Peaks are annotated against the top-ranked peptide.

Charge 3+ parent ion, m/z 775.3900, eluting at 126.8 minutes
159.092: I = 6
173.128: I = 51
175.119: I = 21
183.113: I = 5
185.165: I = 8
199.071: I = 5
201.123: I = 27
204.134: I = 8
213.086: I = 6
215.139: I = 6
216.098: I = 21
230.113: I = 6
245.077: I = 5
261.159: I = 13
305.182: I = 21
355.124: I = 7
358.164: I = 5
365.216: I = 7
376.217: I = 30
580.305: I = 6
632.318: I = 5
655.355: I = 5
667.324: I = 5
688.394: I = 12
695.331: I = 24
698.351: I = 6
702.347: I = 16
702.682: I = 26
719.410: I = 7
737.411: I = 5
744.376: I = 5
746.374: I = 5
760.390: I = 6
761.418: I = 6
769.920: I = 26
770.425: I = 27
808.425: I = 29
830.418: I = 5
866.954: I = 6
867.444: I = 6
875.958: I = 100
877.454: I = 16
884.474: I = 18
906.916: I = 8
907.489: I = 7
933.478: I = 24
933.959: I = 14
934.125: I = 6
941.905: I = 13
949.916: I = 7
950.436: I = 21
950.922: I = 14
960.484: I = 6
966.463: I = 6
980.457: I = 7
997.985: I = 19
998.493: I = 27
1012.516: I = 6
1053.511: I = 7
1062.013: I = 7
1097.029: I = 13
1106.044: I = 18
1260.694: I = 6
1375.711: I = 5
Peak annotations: 204.134 -> y(2) +GK, 305.182 -> y(3) +T, 376.217 -> y(4) +A, 688.394 -> y(13)²⁺, 769.920 -> y(14)²⁺ +Y, 875.958 -> y(16)²⁺ +PD, 933.478 -> y(17)²⁺ +D, 997.985 -> y(18)²⁺ +E, 1062.013 -> y(19)²⁺ +Q, 201.123 -> b(2) +LS, 695.331 -> b(12)²⁺, 761.418 -> y(14)-NH3²⁺, 866.954 -> y(16)-H2O²⁺, 867.444 -> y(16)-NH3²⁺, 1053.511 -> y(19)-NH3²⁺, 1097.029 -> y(20)-NH3²⁺, 183.113 -> b(2)-H2O, 173.128 -> a(2), 213.086 -> int DP, 216.098 -> int SQ, 230.113 -> int ATG, 245.077 -> int ED, 261.159 -> int LF, 770.425 -> y(14)²⁺+i, 998.493 -> y(18)²⁺+i
Best candidate: LSQEDPDYGIRDLFNAIATGK with an M+1 precursor (highly likely, 90%)
PTMs: none; Monoisotopic mass: 2322.1492 Da; Share of listed intensity explained: 57%; From protein: Catalase (CAT, P04040); Species: Homo sapiens; Observed mass: 2323.148 Da (M+1 peak); Residues the ladder does not order: L1-S2, P6-D7, G9-D12, L13-I17, G20-K21

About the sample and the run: The analysed material came from Homo sapiens. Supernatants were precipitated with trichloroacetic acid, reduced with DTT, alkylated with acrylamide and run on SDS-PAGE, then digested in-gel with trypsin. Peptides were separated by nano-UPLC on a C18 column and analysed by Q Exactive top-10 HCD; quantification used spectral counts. Sample details: material: monocyte culture supernatant (secretome); method: SDS-PAGE in-gel digest, nanoLC-MS/MS Q Exactive HCD, label-free. Digestion of the proteins employed trypsin. Fragmented by HCD.